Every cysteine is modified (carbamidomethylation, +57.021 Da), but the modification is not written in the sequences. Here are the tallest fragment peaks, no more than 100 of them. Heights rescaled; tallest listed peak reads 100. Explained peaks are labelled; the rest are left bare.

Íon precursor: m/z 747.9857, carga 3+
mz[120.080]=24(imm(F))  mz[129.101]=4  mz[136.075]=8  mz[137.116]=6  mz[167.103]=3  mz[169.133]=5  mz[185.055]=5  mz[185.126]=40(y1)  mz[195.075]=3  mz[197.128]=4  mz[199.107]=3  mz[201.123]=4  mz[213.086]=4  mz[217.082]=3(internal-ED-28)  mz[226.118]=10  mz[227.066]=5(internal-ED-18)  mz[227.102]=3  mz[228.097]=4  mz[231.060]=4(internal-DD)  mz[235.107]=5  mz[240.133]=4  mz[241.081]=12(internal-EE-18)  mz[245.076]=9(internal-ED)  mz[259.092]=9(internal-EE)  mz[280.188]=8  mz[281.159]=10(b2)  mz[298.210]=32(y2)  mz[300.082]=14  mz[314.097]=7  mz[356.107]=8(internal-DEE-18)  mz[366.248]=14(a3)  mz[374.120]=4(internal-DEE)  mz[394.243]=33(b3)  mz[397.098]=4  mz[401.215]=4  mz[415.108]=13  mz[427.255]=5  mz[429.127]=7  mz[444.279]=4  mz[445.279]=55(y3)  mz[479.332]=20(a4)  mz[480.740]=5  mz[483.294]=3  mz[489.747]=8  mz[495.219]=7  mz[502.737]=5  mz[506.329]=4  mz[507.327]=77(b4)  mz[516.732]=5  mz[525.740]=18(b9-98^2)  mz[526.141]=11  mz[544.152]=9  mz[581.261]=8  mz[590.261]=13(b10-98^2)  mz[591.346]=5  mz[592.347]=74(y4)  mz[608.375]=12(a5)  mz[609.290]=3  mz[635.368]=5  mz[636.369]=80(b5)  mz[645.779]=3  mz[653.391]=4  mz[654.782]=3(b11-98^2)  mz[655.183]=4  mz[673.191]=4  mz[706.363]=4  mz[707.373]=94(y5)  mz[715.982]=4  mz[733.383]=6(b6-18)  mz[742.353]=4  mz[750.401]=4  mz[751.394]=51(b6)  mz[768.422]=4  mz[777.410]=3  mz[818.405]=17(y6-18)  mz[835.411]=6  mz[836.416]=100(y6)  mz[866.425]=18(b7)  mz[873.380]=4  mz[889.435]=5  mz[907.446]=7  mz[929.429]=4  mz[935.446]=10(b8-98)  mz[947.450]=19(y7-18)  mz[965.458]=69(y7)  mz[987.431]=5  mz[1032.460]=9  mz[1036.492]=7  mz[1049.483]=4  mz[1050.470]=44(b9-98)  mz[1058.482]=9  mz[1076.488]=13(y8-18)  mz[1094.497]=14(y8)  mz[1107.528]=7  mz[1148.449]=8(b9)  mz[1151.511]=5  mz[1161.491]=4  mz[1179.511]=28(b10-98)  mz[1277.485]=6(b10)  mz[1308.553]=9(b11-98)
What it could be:
1. R[Label:13C(6)15N(4)]NLLEDDS[Phospho]DEEEDFFLR[Label:13C(6)15N(4)] (99%)
Molecular formula: C79[13C]12H137N16[15N]8O39P
Backbone bonds with an ion: 14 of 16
Protein: Vesicle-associated membrane protein 4 (VAMP4, O75379)
Location: 23-39
Protein's organism: Homo sapiens
Residues the ladder does not order: R1-N2, S8-D9

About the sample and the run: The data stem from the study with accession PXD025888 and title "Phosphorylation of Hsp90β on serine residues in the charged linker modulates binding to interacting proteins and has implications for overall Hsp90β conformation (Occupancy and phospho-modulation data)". Material from Homo sapiens was analysed. The mass spectrometer was Orbitrap Fusion.